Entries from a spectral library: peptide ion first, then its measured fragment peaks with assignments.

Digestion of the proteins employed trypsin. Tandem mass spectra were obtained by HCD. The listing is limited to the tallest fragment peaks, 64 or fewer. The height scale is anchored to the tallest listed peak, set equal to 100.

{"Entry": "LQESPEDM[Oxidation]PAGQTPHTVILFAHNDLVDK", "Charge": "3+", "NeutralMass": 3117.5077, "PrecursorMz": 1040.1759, "data": [[242.150, 100, "b(2)"], [131.118, 35], [371.193, 31, "b(3)"], [225.124, 30, "b(2)-NH3"], [342.130, 26, "int(PED)"], [911.454, 22, "y(8)"], [1087.078, 21, "y(20)^2"], [1171.616, 20, "y(10)"], [1299.660, 18], [840.423, 17, "y(7)"], [258.108, 17, "int(QE)"], [474.293, 16, "y(4)"], [489.165, 15, "int(PEDM[Oxidation])"], [1284.706, 14, "y(11)"], [458.225, 14, "b(4)"], [1718.919, 14, "y(15)"], [1058.528, 13, "y(9)"], [262.140, 13, "y(2)"], [703.361, 13, "y(6)"], [1331.148, 12, "y(24)^2"], [345.141, 11, "int(QES)"], [227.103, 11, "int(PE)"], [1484.807, 11, "y(13)"], [208.097, 11], [327.131, 10, "int(QES-H2O)"], [1003.533, 9], [361.209, 9, "y(3)"], [147.113, 8, "y(1)"], [441.199, 8, "b(4)-NH3"], [235.119, 8, "int(PH)"], [1129.090, 7], [110.072, 7, "immonium H"], [859.963, 7, "y(15)^2"], [129.102, 6, "y(1)-H2O"], [1186.603, 5], [1078.565, 4, "y(20)-NH3^2"], [1173.610, 4], [120.081, 4, "immonium F"], [1384.770, 4, "y(12)+i"], [226.118, 4, "int(PAG)"], [240.098, 4, "int(QE-H2O)"], [911.362, 4], [175.119, 4], [1258.597, 4], [1128.584, 4], [589.320, 4, "y(5)"], [455.224, 4, "int(PAGQT)"], [199.072, 4, "int(ES-H2O)"], [1299.146, 4], [1383.773, 4, "y(12)"], [429.160, 4, "int(SPED)"], [1820.970, 4], [437.215, 4, "int(TPHT)"], [214.155, 4, "a(2)"], [1119.577, 3], [888.770, 3], [758.710, 3], [328.114, 3], [910.482, 3, "y(16)^2"], [199.108, 3, "int(TP)"], [217.082, 3, "int(ES)"], [1343.166, 3], [296.124, 3], [440.215, 3, "b(4)-H2O"]]}
P(correct): 0.99